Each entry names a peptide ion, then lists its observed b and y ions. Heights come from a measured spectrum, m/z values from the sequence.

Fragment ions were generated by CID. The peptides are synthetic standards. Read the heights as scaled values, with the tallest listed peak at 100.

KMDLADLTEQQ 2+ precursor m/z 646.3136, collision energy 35
[
260.1427 ... 10.9 <b2>
275.1350 ... 1.9 <y2>
280.1490 ... 0.5 <b5^2>
375.1697 ... 1.5 <b3>
394.2046 ... 1.3 <b7^2>
404.1776 ... 1.7 <y3>
488.2537 ... 5.6 <b4>
505.2253 ... 8.1 <y4>
509.2497 ... 6.5 <b9^2>
559.2908 ... 15.9 <b5>
573.2790 ... 49.4 <b10^2>
618.3093 ... 100.0 <y5>
674.3178 ... 7.3 <b6>
733.3363 ... 5.8 <y6>
787.4019 ... 5.3 <b7>
804.3734 ... 4.7 <y7>
888.4495 ... 1.3 <b8>
917.4575 ... 2.7 <y8>
1017.4921 ... 3.5 <b9>
1032.4844 ... 16.6 <y9>
1145.5507 ... 41.6 <b10>
1163.5249 ... 3.4 <y10>
]

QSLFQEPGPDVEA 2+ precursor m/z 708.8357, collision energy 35
[
216.0979 ... 0.4 <b2>
219.0975 ... 2.3 <y2>
318.1660 ... 0.5 <y3>
329.1819 ... 2.7 <b3>
476.2504 ... 6.3 <b4>
530.2457 ... 2.6 <y5>
587.2672 ... 8.5 <y6>
604.3090 ... 30.7 <b5>
684.3199 ... 100.0 <y7>
733.3515 ... 80.7 <b6>
813.3625 ... 37.1 <y8>
830.4043 ... 2.5 <b7>
887.4258 ... 3.3 <b8>
941.4211 ... 7.7 <y9>
984.4785 ... 0.2 <b9>
1088.4895 ... 3.3 <y10>
1099.5055 ... 3.0 <b10>
1198.5739 ... 18.8 <b11>
1201.5735 ... 0.7 <y11>
1327.6165 ... 0.1 <b12>
]

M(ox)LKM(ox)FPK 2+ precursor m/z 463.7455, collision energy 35
[
147.1128 ... 8.8 <y1>
244.1656 ... 43.3 <y2>
261.1267 ... 19.0 <b2>
269.6383 ... 5.2 <y4^2>
333.6858 ... 14.6 <y5^2>
342.1664 ... 6.6 <b5^2>
389.2217 ... 11.7 <b3>
390.2278 ... 28.5 <y6^2>
391.2340 ... 54.4 <y3>
536.2571 ... 4.8 <b4>
538.2694 ... 75.4 <y4>
666.3643 ... 100.0 <y5>
683.3255 ... 67.8 <b5>
779.4484 ... 20.4 <y6>
780.3783 ... 18.3 <b6>
]

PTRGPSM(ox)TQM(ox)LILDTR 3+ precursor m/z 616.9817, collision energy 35
[
175.1190 ... 0.7 <y1>
196.1004 ... 0.1 <y3^2>
199.1077 ... 1.2 <b2>
255.1452 ... 0.3 <b5^2>
276.1666 ... 48.4 <y2>
309.1845 ... 0.5 <y5^2>
355.2088 ... 2.5 <b3>
365.7265 ... 0.2 <y6^2>
372.1789 ... 2.2 <b7^2>
391.1936 ... 4.6 <y3>
412.2303 ... 1.5 <b4>
439.2442 ... 1.9 <y7^2>
486.7320 ... 7.4 <b9^2>
503.2735 ... 4.7 <y8^2>
504.2776 ... 16.7 <y4>
509.2831 ... 1.8 <b5>
560.2497 ... 16.8 <b10^2>
617.3617 ... 0.1 <y5>
627.3151 ... 1.7 <y10^2>
673.3338 ... 18.2 <b12^2>
719.3574 ... 1.0 <y12^2>
729.8758 ... 3.6 <b13^2>
730.4457 ... 15.7 <y6>
743.3505 ... 3.8 <b7>
747.8682 ... 1.8 <y13^2>
787.3893 ... 100.0 <b14^2>
825.9188 ... 3.4 <y14^2>
837.9131 ... 1.7 <b15^2>
844.3982 ... 2.7 <b8>
876.4426 ... 2.5 <y15^2>
877.4811 ... 12.3 <y7>
972.4567 ... 3.0 <b9>
1005.5397 ... 3.1 <y8>
1106.5874 ... 1.2 <y9>
1119.4922 ... 0.6 <b10>
1232.5762 ... 0.2 <b11>
1345.6603 ... 0.1 <b12>
1650.8302 ... 0.1 <y14>
1674.8190 ... 0.1 <b15>
]

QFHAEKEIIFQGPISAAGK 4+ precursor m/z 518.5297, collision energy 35
[
147.1128 ... 0.2 <y1>
173.6079 ... 0.6 <y4^2>
204.1343 ... 2.1 <y2>
207.1002 ... 0.2 <b3^2>
217.1239 ... 3.5 <y5^2>
242.6188 ... 1.9 <b4^2>
273.6659 ... 0.5 <y6^2>
275.1714 ... 4.7 <y3>
276.1343 ... 4.1 <b2>
307.1401 ... 0.5 <b5^2>
322.1923 ... 69.6 <y7^2>
328.5030 ... 0.6 <b8^3>
346.2085 ... 9.8 <y4>
350.7030 ... 26.2 <y8^2>
366.1977 ... 1.2 <b9^3>
371.1876 ... 1.7 <b6^2>
413.1932 ... 1.8 <b3>
414.7323 ... 5.7 <y9^2>
415.2205 ... 16.3 <b10^3>
433.2405 ... 46.5 <y5>
435.7089 ... 2.1 <b7^2>
457.9067 ... 100.0 <b11^3>
476.9138 ... 71.0 <b12^3>
484.2303 ... 3.6 <b4>
488.2665 ... 5.9 <y10^2>
492.2509 ... 5.1 <b8^2>
529.9629 ... 0.9 <y15^3>
546.3246 ... 14.7 <y6>
548.7929 ... 13.0 <b9^2>
575.9702 ... 9.8 <b15^3>
599.3282 ... 1.2 <y17^3>
599.6492 ... 8.2 <b16^3>
601.3506 ... 1.1 <y12^2>
613.2729 ... 12.2 <b5>
622.3271 ... 18.8 <b10^2>
623.3282 ... 11.8 <b17^3>
642.3354 ... 2.7 <b18^3>
643.3774 ... 46.5 <y7>
648.3510 ... 5.9 <y18^3>
665.8719 ... 1.9 <y13^2>
686.3564 ... 35.6 <b11^2>
700.3988 ... 59.3 <y8>
714.8671 ... 34.7 <b12^2>
741.3679 ... 1.1 <b6>
763.3936 ... 4.6 <b13^2>
794.4407 ... 1.6 <y15^2>
819.9355 ... 7.3 <b14^2>
828.4574 ... 2.7 <y9>
863.4516 ... 1.2 <b15^2>
870.4105 ... 0.4 <b7>
898.9702 ... 1.1 <b16^2>
934.4887 ... 0.1 <b17^2>
975.5258 ... 0.3 <y10>
983.4945 ... 0.4 <b8>
1088.6099 ... 0.1 <y11>
1096.5786 ... 0.6 <b9>
1243.6470 ... 0.1 <b10>
]